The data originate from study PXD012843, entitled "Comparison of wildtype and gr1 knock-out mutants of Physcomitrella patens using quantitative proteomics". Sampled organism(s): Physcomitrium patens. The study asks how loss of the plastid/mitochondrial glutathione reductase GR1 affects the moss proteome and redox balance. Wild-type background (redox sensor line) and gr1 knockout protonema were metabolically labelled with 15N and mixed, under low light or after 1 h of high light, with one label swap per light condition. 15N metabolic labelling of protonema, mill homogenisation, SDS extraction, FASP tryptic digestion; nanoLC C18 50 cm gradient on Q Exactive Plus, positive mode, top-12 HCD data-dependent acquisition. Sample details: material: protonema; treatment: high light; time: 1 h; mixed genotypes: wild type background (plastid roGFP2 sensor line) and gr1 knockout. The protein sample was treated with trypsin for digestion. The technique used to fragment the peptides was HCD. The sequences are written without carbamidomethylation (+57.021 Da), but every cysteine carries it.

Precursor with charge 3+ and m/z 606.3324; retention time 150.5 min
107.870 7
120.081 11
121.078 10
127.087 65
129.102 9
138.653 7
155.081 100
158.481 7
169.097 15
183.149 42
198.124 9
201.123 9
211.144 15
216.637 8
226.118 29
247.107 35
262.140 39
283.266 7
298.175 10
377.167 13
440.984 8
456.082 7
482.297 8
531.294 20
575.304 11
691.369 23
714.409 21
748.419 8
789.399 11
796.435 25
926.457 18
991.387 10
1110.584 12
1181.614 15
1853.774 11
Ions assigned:
a2 127.087
y1-H2O 129.102
b2 155.081
int PA 169.097
int PL-CO 183.149
a3 198.124
int LS 201.123
int PL 211.144
b3 226.118
y2 262.140
int PLS 298.175
y3 377.167
int PLSLA 482.297
y15+++ 531.294
y5 575.304
y13++ 691.369
y7 789.399
y15++ 796.435
y8 926.457
y10 1110.584
y11 1181.614
Putative IDs:
1) GPAPLSLALAHVDVVDDK [0.99]
Modified residues: none; Molecular formula: C81H133N21O26; Share of listed intensity explained: 76%; Bonds covered: 10 of 17; Protein match: plastoquinol--plastocyanin reductase (PHYPA_005397, A0A2K1KX88); Neutral mass: 1815.975 Da